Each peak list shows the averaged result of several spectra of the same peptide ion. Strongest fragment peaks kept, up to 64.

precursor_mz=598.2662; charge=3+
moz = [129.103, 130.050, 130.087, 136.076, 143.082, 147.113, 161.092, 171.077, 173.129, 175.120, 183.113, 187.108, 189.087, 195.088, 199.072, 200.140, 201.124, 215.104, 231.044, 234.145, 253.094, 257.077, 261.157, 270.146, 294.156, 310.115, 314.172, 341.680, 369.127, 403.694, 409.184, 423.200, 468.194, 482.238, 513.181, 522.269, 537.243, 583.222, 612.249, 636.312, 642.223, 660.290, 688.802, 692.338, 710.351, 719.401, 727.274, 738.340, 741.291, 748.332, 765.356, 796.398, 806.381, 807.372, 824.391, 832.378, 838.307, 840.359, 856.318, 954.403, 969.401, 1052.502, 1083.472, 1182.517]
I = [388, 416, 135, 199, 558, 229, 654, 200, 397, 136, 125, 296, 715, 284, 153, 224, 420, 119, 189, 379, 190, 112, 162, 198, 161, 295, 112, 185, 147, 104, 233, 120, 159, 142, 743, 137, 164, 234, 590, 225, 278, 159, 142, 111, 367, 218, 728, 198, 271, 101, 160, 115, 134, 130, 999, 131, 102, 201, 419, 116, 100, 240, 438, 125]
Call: STVGHDLNLDVC[+305.0682]SK, 99%
Intensity explained: 43%
From protein: Large ribosomal subunit protein bL31 (rpmE, P0A7M9)
Location: 26-39
Order not fixed by the main ion series: S1-T2, V3-H5, D6-L7
Peak assignments: y1 = 147.113 | y2 = 234.145 | y3 = 642.223 | y4 = 741.291 | y5 = 856.318 | y6 = 969.401 | b2 = 189.087 | b5 = 482.238 | b7 = 710.351 | b8 = 824.391 | b10 = 1052.502 | y1-H2O = 129.103 | y1-NH3 = 130.087 | y5-H2O = 838.307 | b2-H2O = 171.077 | b3-H2O = 270.146 | b7-H2O = 692.338 | b8-H2O = 806.381 | b8-NH3 = 807.372 | b8-H2O++ = 403.694 | a2 = 161.092 | a8 = 796.398 | internal-VGH = 294.156 | internal-GHD = 310.115 | internal-VGHD = 409.184 | internal-GHDL = 423.200

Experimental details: Source organism: Escherichia coli. Note that fragmentation was by HCD.